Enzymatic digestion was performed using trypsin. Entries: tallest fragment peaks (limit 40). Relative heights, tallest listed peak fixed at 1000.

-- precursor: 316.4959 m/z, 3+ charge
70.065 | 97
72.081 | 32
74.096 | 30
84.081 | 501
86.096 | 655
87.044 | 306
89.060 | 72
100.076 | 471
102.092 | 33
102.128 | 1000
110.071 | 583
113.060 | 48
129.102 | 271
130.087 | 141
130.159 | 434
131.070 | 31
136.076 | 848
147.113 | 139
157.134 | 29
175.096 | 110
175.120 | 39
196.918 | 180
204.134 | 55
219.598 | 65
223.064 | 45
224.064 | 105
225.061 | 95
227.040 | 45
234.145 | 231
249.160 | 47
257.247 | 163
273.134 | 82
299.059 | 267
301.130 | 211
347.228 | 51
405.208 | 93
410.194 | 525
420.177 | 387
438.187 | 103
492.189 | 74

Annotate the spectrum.
147.113: y1 +K | 234.145: y2 +S | 347.228: y3 +L | 301.130: b2 +HY | 438.187: b3 +H | 219.598: b3++ | 129.102: y1-H2O | 130.087: y1-NH3 | 420.177: b3-H2O | 273.134: a2 | 410.194: a3 | 84.081: imm. K-NH3 | 86.096: imm. L/I | 110.071: imm. H | 136.076: imm. Y

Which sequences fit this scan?
HYHYLSK
Confidence: 90%
Other candidates: none

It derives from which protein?
CMP-N-acetylneuraminic acid synthetase (HGK51_01665, A0ABD7CE94, Helicobacter pylori), residues 116 to 122 (other genes whose proteins hold it: 8).

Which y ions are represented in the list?
y1, y2 and y3.

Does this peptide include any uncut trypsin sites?
It has none.